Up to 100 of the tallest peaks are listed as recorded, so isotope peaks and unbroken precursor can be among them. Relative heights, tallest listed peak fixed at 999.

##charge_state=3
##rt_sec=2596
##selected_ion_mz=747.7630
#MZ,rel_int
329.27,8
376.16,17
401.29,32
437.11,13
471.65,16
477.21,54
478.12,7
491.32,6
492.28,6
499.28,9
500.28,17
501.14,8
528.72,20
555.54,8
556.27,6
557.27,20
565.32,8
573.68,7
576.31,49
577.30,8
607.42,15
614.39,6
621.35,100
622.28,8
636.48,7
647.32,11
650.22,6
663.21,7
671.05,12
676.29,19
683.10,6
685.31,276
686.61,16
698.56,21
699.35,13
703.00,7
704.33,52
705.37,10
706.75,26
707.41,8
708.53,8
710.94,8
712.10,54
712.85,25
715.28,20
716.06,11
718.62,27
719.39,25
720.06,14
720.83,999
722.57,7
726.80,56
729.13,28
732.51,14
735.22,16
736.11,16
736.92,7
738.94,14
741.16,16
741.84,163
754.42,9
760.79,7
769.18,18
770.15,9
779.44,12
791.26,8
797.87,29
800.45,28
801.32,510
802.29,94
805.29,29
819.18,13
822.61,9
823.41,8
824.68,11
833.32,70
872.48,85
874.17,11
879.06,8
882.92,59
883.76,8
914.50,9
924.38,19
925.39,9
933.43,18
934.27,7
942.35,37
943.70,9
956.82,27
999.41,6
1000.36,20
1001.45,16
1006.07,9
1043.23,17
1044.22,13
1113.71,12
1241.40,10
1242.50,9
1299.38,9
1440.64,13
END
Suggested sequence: [TMT6plex]-VYIVTHGGGQQAPGAVTK[TMT6plex] (99%)
PTMs: a TMT 6/10/11-plex tag on the N-terminus and a TMT 6/10/11-plex tag on K18 | Molecular formula: C95[13C]8H167N25[15N]2O28 | Share of listed intensity explained: 71% | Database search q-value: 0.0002 | Taxon: Mus musculus
Labelled peaks: 401.29: y6 2+, 477.21: y2, 478.12: y2 M+1, 557.27: b9 2+, 576.31: y3, 621.35: b10 2+, 685.31: b11 2+, 720.83: b12 2+, 741.84: prec-H2O 3+, 797.87: b14 2+, 801.32: y6, 802.29: y6 M+1, 805.29: b5, 833.32: b15 2+, 872.48: y7, 882.92: b16 2+, 942.35: b6, 956.82: y17 2+, 1000.36: y8, 1001.45: y8 M+1

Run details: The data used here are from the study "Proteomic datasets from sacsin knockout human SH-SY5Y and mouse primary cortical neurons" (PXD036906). Taxon: Mus musculus. The peptides result from digestion with trypsin. Acquired with CID fragmentation. MS2 resolution: low (0.5 m/z tolerance).